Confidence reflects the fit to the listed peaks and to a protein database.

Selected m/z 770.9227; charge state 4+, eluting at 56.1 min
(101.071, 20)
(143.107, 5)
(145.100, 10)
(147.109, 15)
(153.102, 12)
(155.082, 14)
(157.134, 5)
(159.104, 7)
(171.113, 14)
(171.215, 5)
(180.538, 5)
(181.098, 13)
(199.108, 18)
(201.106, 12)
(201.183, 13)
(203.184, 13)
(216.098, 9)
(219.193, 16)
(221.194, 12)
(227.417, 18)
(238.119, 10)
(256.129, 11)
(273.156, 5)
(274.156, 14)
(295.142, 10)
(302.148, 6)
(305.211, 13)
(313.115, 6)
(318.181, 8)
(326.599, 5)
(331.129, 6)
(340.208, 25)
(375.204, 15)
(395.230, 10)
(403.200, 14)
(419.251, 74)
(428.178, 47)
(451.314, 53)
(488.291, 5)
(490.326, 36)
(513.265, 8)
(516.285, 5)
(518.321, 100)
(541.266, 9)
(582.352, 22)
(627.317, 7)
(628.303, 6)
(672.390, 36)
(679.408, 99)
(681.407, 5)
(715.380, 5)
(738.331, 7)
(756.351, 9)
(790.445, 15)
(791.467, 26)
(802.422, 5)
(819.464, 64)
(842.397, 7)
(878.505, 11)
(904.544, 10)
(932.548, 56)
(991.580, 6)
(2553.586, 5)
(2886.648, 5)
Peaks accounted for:
451.314	y_1 +K[iTRAQ8plex]
582.352	y_2 +M
679.408	y_3 +P
340.208	y_3++
878.505	y_5 +AQ
991.580	y_6 +L
419.251	b_1 +[iTRAQ8plex]-N
518.321	b_2 +V
672.390	b_4 +PG
819.464	b_5 +F
932.548	b_6 +L
790.445	y_4-NH3
802.422	b_5-NH3
490.326	a_2
791.467	a_5
904.544	a_6
155.082	int. PG
171.113	int. PT-CO
181.098	int. PT-H2O
199.108	int. PT
216.098	int. TN
238.119	int. PTG-H2O
256.129	int. PTG
302.148	int. PGF
318.181	int. GFL
428.178	int. PTND
101.071	imm. Q
305.211	cleaved tag
Best match: [iTRAQ8plex]-NVPGFLPTNDLSQPTGFLAQPMK[iTRAQ8plex]
Confidence: 0.90
Other contenders: nothing close
Modified residues: an iTRAQ 8-plex tag on the N-terminus and an iTRAQ 8-plex tag on K23 | Bonds covered: 10 of 22 | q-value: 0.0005 | Order not fixed by the main ion series: P3-G4, P7-F17, A19-Q20

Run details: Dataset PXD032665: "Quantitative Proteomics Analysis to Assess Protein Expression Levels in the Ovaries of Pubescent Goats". The sample analysed here came from Capra hircus. Sample details: strain: Anhui white goat; material: ovary; itraq mix: prepubertal and pubertal ovaries. Proteins were subjected to digestion with trypsin. The peptides were measured on Q Exactive HF.